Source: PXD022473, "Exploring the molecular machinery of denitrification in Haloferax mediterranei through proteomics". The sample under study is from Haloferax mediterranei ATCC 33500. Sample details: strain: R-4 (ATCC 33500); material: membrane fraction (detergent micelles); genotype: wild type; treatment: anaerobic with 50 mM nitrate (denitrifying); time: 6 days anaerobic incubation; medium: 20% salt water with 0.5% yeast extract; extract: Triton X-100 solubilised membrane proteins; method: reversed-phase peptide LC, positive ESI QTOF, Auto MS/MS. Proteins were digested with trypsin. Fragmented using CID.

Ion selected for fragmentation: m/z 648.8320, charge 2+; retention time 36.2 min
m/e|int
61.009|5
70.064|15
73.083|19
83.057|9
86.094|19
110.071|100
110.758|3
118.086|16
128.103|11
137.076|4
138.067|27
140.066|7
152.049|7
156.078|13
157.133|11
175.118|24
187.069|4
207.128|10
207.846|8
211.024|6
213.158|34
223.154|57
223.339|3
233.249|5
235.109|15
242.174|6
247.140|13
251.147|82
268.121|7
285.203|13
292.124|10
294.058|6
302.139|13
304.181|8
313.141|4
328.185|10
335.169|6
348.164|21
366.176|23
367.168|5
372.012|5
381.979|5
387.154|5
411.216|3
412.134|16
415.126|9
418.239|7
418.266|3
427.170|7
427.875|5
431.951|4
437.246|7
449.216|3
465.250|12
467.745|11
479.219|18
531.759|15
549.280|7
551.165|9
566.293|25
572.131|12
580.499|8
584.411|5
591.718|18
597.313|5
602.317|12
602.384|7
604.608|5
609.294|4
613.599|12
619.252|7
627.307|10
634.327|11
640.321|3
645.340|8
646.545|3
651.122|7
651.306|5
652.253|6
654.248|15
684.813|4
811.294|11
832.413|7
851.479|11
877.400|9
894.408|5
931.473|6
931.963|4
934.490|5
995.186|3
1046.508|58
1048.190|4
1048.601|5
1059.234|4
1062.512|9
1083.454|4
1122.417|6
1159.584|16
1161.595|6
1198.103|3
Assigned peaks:
- imm L/I, 86.094
- imm H, 110.071
- y1, 175.118
- a2, 223.154
- b2, 251.147
- internal-LDV, 328.185
- b3-H2O, 348.164
- b3, 366.176
- a4, 437.246
- b4, 465.250
- b5, 566.293
- y5, 602.317
- precursor-NH3(2+), 640.321
- y7, 832.413
- b8-NH3, 877.400
- y8, 931.473
- y9, 1046.508
- y10, 1159.584
Top candidate: HLDVTEAQIDR
Certainty: very high
Formula: C54H89N17O20; Intensity explained: 42%; Bonds covered: 7 of 10; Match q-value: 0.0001; Taxon: Haloferax mediterranei; Observed mass: 1295.649 Da